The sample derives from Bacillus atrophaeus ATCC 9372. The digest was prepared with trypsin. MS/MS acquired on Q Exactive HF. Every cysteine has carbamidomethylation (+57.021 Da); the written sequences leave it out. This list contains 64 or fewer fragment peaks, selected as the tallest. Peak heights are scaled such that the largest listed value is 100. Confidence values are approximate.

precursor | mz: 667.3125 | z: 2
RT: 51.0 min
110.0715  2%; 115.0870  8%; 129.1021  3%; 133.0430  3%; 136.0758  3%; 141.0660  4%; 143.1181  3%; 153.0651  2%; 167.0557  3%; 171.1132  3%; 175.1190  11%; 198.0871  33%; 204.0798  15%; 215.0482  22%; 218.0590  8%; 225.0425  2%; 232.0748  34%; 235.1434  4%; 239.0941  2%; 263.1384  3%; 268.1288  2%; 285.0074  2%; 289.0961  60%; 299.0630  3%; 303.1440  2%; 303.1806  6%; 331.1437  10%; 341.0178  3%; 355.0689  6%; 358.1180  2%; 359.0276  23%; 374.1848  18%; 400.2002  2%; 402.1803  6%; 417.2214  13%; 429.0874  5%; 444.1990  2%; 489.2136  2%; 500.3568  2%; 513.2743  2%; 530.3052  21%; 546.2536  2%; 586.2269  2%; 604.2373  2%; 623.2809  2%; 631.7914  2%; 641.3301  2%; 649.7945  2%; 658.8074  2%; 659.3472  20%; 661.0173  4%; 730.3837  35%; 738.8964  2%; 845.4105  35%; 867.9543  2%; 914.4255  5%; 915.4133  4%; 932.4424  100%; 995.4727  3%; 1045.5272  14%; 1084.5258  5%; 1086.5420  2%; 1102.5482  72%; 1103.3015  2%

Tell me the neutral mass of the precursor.
By the relation M = (m/z − 1.00728) × 2, M is 1332.610 Da.

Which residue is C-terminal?
R, arginine.

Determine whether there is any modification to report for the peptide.
No.

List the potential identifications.
1. ACGLSDAELNQR, 0.99

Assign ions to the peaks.
y8	932.4424
y10	1102.5482
b3	289.0961
y6	730.3837
y7	845.4105
b2	232.0748
y4	530.3052
y5	659.3472
a4	374.1848
a2	204.0798
y9	1045.5272
y3	417.2214
y1	175.1190
int(CGL)	331.1437
int(CG)	218.0590
b4	402.1803
y2	303.1806
y8-H2O	914.4255
y8-NH3	915.4133
int(GL-CO)	143.1181
imm C(cam)	133.0430
int(GL)	171.1132
b6	604.2373
y11 2+	631.7914
y11-NH3 2+	623.2809
b5	489.2136
b6-H2O	586.2269
y4-NH3	513.2743
y5-H2O	641.3301

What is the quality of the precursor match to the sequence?
The m/z should be 667.3119 in theory, so the error is +0.9 ppm.